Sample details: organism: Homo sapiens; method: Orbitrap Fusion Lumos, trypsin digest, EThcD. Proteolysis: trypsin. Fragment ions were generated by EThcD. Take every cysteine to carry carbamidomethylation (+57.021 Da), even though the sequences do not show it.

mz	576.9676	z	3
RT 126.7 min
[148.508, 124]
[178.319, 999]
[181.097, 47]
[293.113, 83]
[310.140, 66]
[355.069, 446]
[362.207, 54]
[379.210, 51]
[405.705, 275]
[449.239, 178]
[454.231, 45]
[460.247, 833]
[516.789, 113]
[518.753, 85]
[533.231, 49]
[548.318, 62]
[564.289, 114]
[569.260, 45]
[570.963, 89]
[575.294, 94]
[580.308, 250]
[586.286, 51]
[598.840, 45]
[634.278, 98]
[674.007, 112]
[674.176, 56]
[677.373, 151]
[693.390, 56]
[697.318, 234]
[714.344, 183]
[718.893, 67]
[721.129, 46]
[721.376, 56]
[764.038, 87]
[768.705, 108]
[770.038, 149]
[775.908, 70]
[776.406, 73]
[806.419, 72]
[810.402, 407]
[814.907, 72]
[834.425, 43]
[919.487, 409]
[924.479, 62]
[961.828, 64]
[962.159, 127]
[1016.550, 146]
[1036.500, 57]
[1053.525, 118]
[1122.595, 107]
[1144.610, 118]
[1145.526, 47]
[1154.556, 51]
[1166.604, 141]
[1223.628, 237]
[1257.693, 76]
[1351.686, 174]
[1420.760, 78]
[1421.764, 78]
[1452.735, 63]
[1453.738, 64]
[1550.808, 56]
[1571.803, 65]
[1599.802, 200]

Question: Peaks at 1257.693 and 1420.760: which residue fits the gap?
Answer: Peak-to-peak difference 163.067; matches tyrosine (Y), residue mass 163.063.

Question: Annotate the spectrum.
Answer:
- 460.247: y8^2+
- 919.487: y8
- 810.402: b6
- 580.308: y5
- 1223.628: c10
- 697.318: b5
- 1599.802: c13
- 714.344: c5
- 1351.686: c11
- 677.373: z6
- 1016.550: z9
- 1166.604: c9
- 1144.610: z10
- 1053.525: c8
- 564.289: z5
- 516.789: y9^2+
- 570.963: prec-18^3+
- 293.113: b2
- 1421.764: z12+1
- 1420.760: z12
- 1257.693: z11
- 806.419: z7
- 718.893: y12^2+
- 310.140: c2
- 1453.738: c12 isotope
- 1452.735: c12
- 924.479: c7
- 1036.500: b8
- 1550.808: z13+1
- 693.390: y6
- 379.210: z3
- 586.286: c4
- 181.097: c1
- 569.260: b4

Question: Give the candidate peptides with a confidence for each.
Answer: YEYIQLPEIGQTFK
P(correct): 99%